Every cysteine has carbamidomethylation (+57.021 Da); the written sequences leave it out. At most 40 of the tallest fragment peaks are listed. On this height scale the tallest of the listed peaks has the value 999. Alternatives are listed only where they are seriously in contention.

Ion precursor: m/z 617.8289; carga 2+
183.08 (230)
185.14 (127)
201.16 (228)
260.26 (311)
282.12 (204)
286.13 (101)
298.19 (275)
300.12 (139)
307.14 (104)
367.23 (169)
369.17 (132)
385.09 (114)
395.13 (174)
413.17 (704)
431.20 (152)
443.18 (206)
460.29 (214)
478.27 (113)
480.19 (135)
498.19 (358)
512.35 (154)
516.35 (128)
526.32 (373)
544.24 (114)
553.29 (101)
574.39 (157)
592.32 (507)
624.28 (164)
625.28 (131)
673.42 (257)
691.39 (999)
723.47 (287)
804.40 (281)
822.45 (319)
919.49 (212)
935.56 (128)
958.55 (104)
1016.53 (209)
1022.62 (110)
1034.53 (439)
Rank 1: DPSLVVAFVCK [confident]
PTMs: only the fixed ones
Molecular formula: C56H91N13O16S
Calculated monoisotopic mass: 1233.6427 Da
Precursor error: +0.4 ppm
Backbone bonds with an ion: 7 of 10
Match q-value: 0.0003
Source protein: Zinc phosphodiesterase ELAC protein 2 (Elac2, Q80Y81)
Location: 232-242
Protein's organism: Mus musculus
Measured neutral mass: 1233.643 Da
Residues the ladder does not order: D1-P2, F8-V9, C10-K11
Annotated peaks: b4 413.17; y7 822.45; y6 723.47; y7-H2O 804.40; b3-H2O 282.12; b4-H2O 395.13; y5 624.28; b5 512.35; b3 300.12; y8 935.56; a2 185.14; y9 1022.62; y2 307.14; y4 553.29

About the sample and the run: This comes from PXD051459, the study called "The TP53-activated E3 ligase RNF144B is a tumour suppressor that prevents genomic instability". Taxon: Mus musculus. The sample was digested using trypsin. MS2 spectra: HCD, acquired on Orbitrap Eclipse. Fragment m/z values are accurate only to about 0.5.